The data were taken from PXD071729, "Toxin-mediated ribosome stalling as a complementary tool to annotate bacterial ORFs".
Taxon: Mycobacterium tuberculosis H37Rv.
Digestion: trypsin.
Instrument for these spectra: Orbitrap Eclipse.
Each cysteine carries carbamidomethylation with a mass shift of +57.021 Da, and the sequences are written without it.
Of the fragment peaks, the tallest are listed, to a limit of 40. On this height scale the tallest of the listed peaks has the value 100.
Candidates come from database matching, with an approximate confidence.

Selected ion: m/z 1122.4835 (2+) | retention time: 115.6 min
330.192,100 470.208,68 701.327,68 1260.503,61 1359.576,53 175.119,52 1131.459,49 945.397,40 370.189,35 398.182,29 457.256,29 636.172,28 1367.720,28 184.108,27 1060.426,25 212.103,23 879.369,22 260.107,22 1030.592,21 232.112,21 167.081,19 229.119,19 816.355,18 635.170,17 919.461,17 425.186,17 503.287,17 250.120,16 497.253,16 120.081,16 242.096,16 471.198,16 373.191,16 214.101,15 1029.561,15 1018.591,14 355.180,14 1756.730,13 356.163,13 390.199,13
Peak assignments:
120.081  F immonium
175.119  y1
212.103  internal PGG
229.119  internal LD
232.112  a2
242.096  b2-H2O
260.107  b2
355.180  b3-H2O
356.163  b3-NH3
373.191  b3
398.182  internal PGGW
470.208  b4-H2O
497.253  internal PGGWV
701.327  y5
816.355  y6
945.397  y7
1060.426  y8
1131.459  y9
1260.503  y10
1359.576  y11
Best match: QMLDPGGWVEADEDTFYDR (confidence 99%)
Modifications: none; Calculated monoisotopic mass: 2242.9477 Da; Precursor mass error: +2.1 ppm; Share of listed intensity explained: 57%; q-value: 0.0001; Source protein: ESX-1 secretion-associated protein EspK (espK, P9WJC1)